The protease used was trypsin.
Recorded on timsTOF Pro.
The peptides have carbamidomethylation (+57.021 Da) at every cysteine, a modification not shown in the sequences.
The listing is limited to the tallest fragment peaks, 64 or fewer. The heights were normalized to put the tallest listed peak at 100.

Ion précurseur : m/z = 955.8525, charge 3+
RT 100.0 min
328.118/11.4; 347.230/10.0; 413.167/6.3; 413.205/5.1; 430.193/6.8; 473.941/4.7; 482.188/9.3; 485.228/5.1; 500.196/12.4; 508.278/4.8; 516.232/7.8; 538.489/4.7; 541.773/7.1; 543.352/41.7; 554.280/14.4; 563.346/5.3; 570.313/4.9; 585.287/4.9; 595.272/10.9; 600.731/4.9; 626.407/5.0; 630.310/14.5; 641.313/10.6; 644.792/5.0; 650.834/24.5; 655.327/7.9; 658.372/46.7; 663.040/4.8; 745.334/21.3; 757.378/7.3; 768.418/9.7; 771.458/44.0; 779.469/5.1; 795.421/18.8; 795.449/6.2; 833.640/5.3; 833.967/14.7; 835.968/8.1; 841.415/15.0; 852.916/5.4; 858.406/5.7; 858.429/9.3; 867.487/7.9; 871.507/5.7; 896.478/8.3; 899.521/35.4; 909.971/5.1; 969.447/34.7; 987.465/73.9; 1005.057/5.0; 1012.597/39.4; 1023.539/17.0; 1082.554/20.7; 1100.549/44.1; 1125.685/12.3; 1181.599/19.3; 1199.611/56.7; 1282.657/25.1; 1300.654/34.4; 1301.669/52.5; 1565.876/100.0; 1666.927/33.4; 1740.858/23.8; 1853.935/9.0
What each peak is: y_3 (347.230); b_4-NH3 (413.167); internal VTPD (413.205); b_4 (430.193); b_5-NH3 (500.196); y_5 (543.352); internal PDDII (554.280); y_10++ (563.346); b_6 (630.310); y_6 (658.372); b_7 (745.334); y_7 (771.458); y_15++ (833.967); b_8 (858.429); y_8 (899.521); b_9-H2O (969.447); b_9 (987.465); y_9 (1012.597); b_10 (1100.549); y_10 (1125.685); b_11-H2O (1181.599); b_11 (1199.611); b_12-H2O (1282.657); b_12 (1300.654); y_14 (1565.876); y_15 (1666.927); b_16 (1740.858); b_17 (1853.935)
Plausible peptides:
#1 QTEASIDIEIVTPDDIILQLDPVSLK, probability 99%
Modifications: none; Monoisotopic mass: 2864.5270 Da; Mass error: +3.0 ppm; Intensity explained: 70%; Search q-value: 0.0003; From protein: Complement C3-like (LOC116064053, A0A8D0AA77); Residues the ladder does not order: Q1-A4, S5-I6, P13-I16, P22-V23, S24-K26